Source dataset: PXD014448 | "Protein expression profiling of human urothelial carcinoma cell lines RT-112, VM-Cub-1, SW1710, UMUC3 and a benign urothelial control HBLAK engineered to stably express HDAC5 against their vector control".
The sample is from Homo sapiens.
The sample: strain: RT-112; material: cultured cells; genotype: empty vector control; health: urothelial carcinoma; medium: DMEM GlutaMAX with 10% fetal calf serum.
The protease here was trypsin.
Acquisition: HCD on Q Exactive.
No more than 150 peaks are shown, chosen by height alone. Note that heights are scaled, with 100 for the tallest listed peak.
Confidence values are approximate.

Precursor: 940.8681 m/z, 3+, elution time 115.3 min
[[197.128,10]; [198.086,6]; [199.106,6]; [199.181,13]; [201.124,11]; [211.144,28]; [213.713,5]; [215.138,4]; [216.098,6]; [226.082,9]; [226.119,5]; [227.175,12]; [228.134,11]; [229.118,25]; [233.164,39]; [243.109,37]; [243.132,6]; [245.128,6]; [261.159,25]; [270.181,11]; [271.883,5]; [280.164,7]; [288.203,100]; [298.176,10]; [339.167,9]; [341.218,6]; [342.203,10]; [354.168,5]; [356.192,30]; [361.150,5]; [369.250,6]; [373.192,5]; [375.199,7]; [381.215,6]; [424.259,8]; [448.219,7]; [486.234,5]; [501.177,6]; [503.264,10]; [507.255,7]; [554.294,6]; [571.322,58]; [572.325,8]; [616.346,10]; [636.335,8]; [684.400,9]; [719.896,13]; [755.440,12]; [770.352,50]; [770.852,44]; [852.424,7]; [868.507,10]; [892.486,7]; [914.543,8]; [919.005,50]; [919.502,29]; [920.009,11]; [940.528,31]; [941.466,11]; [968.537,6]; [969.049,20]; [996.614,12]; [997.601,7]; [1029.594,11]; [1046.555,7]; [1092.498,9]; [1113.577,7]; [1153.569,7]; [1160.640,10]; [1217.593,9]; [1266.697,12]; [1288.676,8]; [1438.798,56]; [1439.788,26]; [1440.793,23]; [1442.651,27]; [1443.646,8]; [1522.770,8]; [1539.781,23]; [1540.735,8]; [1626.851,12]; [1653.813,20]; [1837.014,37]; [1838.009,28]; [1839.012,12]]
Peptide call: FINQLLGVVPLSTPTEDKLALPADIR (99%)
Elemental formula: C129H214N32O38
Monoisotopic mass: 2819.5797 Da
Explained intensity: 59%
Backbone bonds with an ion: 13 of 25
From protein: N-alpha-acetyltransferase 25, NatB auxiliary subunit (NAA25, Q14CX7)
Protein positions: 384-409
Order not fixed by the main ion series: F1-I2, L6-V8, P10-L11, S12-T13, P14-D17, K18-L19, P22-D24, I25-R26
Interpreted peaks:
197.128	internal VP
199.106	internal TP
199.181	internal LL-CO
201.124	internal LS
211.144	internal PL
227.175	internal LL
228.134	internal IN
229.118	internal DI
233.164	a2
243.109	internal NQ
261.159	b2
270.181	internal LGV
280.164	internal PLS-H2O
288.203	y2
298.176	internal PLS
356.192	internal INQ
369.250	internal LGVV
375.199	b3
486.234	b4-NH3
503.264	b4
554.294	y5-NH3
571.322	y5
572.325	y5 isotope
616.346	b5
684.400	y6
719.896	y13^2
755.440	y7
868.507	b8-NH3
919.005	y17^2
919.502	y17^2 isotope
920.009	y17^2 2nd isotope
968.537	y18^2
996.614	y9
1438.798	y13
1626.851	y15
1837.014	y17
1838.009	y17 isotope
1839.012	y17 2nd isotope